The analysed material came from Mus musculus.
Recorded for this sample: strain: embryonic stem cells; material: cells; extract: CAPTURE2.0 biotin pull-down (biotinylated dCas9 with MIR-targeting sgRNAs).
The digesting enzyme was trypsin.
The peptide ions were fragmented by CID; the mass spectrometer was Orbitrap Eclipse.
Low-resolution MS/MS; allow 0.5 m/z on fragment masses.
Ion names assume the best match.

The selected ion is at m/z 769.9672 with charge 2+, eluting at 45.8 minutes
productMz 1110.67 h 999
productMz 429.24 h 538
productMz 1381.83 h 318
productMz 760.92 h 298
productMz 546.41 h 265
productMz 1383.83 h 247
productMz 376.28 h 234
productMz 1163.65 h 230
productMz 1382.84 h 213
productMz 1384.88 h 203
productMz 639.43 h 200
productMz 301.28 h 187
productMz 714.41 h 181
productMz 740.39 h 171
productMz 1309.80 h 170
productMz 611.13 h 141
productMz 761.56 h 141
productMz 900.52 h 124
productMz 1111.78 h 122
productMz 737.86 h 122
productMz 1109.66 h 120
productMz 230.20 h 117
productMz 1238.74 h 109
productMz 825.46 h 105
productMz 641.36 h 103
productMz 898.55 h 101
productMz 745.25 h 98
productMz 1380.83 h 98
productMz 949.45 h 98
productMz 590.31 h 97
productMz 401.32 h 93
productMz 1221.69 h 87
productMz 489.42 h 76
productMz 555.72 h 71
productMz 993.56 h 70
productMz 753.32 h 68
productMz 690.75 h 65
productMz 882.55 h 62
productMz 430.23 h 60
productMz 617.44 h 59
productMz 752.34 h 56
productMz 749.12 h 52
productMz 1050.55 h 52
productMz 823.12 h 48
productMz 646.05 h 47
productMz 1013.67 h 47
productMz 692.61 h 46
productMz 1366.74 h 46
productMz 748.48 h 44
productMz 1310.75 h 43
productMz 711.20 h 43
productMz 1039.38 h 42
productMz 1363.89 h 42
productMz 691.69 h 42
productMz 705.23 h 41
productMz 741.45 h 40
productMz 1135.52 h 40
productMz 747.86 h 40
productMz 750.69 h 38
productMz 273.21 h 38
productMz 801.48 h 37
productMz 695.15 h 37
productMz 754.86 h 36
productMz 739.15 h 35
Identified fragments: {"376.28": "y1", "489.42": "y2", "546.41": "y3", "617.44": "y4", "714.41": "y5", "900.52": "y7", "1013.67": "y8", "1110.67": "y9", "1238.74": "y10", "301.28": "b1", "429.24": "b2", "639.43": "b4", "825.46": "b6", "993.56": "b8", "1050.55": "b9", "1163.65": "b10", "882.55": "y7-H2O", "1221.69": "y10-NH3", "273.21": "a1", "401.32": "a2", "760.92": "p-H2O++", "430.23": "b2 13C", "1111.78": "y9 13C"}
Sequence: [TMT6plex]-AQPLEGPAGLK[TMT6plex]
Certainty: firm, 99%
Alternatives: none close
Modified residues: a TMT 6/10/11-plex tag on the N-terminus and a TMT 6/10/11-plex tag on K11
Chemical formula: C64[13C]8H121N15[15N]2O19
Monoisotopic mass: 1537.9234 Da
Precursor error: -2.3 ppm
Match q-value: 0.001
Protein: Proliferation marker protein Ki-67 (Mki67, E9PVX6)
Neutral mass: 1537.920 Da
Order not shown by the fragments: E5-G6